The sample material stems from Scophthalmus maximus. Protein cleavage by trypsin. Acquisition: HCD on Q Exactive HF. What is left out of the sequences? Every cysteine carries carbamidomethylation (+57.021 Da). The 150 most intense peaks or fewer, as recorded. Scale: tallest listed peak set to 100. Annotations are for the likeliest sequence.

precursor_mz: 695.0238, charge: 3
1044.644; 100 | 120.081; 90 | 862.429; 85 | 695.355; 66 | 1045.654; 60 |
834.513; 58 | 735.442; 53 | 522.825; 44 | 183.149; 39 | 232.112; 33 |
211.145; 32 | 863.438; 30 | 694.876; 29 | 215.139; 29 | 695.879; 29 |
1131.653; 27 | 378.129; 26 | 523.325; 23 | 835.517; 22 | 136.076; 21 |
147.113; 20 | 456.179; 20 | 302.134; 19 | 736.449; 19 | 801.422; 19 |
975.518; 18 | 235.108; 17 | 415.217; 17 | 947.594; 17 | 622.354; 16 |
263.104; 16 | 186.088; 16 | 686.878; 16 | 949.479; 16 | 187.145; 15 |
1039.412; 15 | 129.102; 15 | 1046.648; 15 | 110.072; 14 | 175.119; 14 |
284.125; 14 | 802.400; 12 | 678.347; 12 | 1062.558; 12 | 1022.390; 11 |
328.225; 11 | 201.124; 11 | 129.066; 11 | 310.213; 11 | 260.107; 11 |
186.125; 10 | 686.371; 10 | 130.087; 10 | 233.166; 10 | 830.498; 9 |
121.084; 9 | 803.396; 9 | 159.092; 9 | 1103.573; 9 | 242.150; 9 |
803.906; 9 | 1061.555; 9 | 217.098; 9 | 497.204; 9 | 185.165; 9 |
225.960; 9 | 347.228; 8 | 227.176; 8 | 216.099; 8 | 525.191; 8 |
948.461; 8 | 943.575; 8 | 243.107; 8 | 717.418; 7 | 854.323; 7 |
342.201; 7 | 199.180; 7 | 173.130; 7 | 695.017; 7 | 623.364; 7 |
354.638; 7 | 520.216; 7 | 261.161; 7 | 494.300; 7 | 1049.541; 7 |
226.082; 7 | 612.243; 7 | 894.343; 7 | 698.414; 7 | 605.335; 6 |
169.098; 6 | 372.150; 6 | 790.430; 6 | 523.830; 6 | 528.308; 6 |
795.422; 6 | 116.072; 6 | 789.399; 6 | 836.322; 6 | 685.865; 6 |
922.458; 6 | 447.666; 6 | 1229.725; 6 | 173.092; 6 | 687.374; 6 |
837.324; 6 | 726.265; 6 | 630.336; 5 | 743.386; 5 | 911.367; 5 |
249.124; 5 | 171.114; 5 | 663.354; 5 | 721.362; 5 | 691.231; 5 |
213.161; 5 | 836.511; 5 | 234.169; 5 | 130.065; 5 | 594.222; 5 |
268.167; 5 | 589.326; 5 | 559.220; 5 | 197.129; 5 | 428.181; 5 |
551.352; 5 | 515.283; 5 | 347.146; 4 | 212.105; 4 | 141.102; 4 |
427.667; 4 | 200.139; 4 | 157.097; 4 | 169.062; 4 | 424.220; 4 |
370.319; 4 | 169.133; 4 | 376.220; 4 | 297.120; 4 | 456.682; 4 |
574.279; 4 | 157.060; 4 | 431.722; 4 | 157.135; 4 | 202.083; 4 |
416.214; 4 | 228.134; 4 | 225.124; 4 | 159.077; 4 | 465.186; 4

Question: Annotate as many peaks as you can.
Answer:
120.081 immonium F
121.084 immonium F 13C
129.102 y1-H2O
130.087 y1-NH3
147.113 y1
235.108 a2
263.104 b2
310.213 internal PLV
347.228 y3
378.129 b3
494.300 y4
497.204 a4
522.825 y9++
523.325 y9++ 13C
523.830 y9++ 13C2
525.191 b4
551.352 internal PLVIQ
594.222 b5-H2O
605.335 y5-NH3
622.354 y5
695.017 precursor+++
717.418 y6-H2O
726.265 b6
735.442 y6
736.449 y6 13C
834.513 y7
835.517 y7 13C
836.322 b7-H2O
837.324 b7-H2O 13C
854.323 b7
911.367 b8
947.594 y8
1022.390 b9-NH3
1039.412 b9
1044.644 y9
1045.654 y9 13C
1229.725 y11

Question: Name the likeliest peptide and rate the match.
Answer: FDDFSNQGQPLVIQFTVK (prob. 99%)

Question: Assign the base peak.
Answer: m/z 1044.644: y9, the last 9 residues (PLVIQFTVK), charge 1+.